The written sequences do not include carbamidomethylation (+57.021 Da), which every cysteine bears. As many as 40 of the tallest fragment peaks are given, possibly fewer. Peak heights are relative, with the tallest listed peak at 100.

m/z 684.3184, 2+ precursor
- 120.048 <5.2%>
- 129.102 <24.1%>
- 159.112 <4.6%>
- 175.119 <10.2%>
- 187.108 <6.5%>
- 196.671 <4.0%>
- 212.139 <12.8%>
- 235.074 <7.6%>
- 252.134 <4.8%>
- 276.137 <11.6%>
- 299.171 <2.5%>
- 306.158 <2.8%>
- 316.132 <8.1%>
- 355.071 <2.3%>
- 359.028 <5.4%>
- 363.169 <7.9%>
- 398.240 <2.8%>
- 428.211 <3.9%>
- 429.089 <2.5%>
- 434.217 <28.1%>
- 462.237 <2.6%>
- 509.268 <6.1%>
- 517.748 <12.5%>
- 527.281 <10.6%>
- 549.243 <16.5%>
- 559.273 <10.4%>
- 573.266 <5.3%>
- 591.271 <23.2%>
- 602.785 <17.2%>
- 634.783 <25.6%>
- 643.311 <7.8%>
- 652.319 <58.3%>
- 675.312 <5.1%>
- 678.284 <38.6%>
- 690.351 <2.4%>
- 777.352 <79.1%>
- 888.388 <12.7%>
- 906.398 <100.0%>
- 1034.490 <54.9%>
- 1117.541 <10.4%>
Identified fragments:
y1 +R: 175.119
y2 +M: 306.158
y3 +Q: 434.217
y4 +D: 549.243
y5 +E: 678.284
y6 +V: 777.352
y7 +E: 906.398
y8 +K: 1034.490
y8^2+: 517.748
y10^2+ +SM(+15.99): 634.783
b2 +VS: 187.108
b4 +M(+15.99)K: 462.237
b6 +EV: 690.351
y7-H2O: 888.388
y10-CH4SO^2+: 602.785
b3-H2O: 316.132
b4-CH4SO: 398.240
b5-CH4SO: 527.281
b5-H2O: 573.266
a2: 159.112
p-CH4SO^2+: 652.319
p-H2O^2+: 675.312
internal SM(+15.99): 235.074
internal M(+15.99)K: 276.137
internal SM(+15.99)K: 363.169
Proposed sequence: VSM(+15.99)KEVEDQMR
Posterior probability: 99%
Molecular formula: C54H94N16O21S2
Precursor mass error: +0.1 ppm
Explained intensity: 81%
Order not fixed by the main ion series: none

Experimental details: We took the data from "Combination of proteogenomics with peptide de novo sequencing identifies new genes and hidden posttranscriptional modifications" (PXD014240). Sample: Sordaria macrospora. Conditions of this sample: strain: R19027 (wild type); genotype: wild type; genome: PRJNA391581; material: mycelium; time: 7 days; medium: BMM liquid medium; method: trypsin digestion, pH 8. Digested with trypsin.